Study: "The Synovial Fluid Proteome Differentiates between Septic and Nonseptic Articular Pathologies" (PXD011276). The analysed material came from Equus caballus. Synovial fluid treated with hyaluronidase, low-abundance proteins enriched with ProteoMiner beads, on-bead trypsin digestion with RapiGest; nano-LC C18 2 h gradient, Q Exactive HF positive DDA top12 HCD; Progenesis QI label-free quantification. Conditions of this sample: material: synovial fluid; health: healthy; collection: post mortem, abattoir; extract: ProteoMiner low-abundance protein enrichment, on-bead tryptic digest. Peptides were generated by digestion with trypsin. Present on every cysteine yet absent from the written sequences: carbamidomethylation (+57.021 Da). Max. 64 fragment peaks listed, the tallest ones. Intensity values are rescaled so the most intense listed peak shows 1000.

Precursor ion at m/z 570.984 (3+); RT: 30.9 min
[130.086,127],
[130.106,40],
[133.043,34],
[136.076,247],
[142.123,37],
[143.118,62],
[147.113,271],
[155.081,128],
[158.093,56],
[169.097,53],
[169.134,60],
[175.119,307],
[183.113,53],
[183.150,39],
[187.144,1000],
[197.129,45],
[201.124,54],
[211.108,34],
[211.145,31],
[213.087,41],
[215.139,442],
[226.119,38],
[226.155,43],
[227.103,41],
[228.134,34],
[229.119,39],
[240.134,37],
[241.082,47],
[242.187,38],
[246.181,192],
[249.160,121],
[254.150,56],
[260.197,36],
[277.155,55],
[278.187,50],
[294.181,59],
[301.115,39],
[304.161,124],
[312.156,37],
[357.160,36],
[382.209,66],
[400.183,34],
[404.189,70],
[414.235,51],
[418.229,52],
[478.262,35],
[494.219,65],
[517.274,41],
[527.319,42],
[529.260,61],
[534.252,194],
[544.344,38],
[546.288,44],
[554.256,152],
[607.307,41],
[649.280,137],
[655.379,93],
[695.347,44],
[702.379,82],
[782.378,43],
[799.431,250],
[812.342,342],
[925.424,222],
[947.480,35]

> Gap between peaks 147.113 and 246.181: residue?
The difference is 99.068, which corresponds to valine (V), residue mass 99.068.

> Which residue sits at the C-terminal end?
Lysine (K)

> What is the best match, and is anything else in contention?
LKGDIQVSAPGVQGDVK, 0.99

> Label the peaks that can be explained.
mz,ion
147.113,y1
799.431,y8
246.181,y2
130.086,y1-NH3
655.379,b6
702.379,y7
529.260,y5-NH3
418.229,y4
414.235,b4
546.288,y5
527.319,b5
242.187,b2

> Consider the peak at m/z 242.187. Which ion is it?
What appears at m/z 242.187 is b2, namely the first 2 residues (LK), charge 1+.

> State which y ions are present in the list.
y1, y2, y4, y5, y7 and y8.

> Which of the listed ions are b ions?
b2, b4, b5 and b6.

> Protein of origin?
AHNAK nucleoprotein (AHNAK, A0A3Q2HJF2), residues 514 to 530.